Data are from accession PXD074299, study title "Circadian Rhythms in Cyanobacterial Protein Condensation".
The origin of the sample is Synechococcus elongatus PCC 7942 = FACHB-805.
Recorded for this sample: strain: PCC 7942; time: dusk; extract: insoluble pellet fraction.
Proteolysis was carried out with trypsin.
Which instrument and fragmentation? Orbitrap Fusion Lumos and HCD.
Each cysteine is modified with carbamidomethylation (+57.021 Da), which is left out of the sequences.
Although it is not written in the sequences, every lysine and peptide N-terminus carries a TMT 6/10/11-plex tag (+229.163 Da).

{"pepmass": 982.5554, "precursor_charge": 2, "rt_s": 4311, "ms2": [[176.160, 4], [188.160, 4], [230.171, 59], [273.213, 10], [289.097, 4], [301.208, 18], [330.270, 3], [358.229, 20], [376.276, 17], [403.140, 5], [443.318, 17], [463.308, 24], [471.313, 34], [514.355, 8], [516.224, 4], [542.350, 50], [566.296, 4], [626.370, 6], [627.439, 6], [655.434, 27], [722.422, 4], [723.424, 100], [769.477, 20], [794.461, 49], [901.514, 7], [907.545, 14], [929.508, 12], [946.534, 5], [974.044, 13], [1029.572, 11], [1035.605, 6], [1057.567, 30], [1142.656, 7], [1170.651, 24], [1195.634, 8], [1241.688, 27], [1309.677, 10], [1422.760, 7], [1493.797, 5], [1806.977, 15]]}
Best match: AGLALNCQIAPYSK (99%)
Modifications: only the fixed ones | Formula: C82[13C]8H148N20[15N]2O24S | Mass error: -0.2 ppm | Intensity explained: 94% | Backbone bonds with an ion: 13 of 13 | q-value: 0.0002 | Precursor neutral mass: 1963.096 Da | Stretches of unproven order: none
Fragment ions:
230.171	cleaved tag
273.213	a1
289.097	int. CQ
301.208	b1
358.229	b2
376.276	y1
403.140	int. NCQ
443.318	a3
463.308	y2
471.313	b3
514.355	a4
516.224	int. LNCQ
542.350	b4
626.370	y3
627.439	a5
655.434	b5
723.424	y4
769.477	b6
794.461	y5
901.514	a7
907.545	y6
929.508	b7
974.044	parent-NH3(2+)
1029.572	a8
1035.605	y7
1057.567	b8
1142.656	a9
1170.651	b9
1195.634	y8
1241.688	b10
1309.677	y9
1422.760	y10
1493.797	y11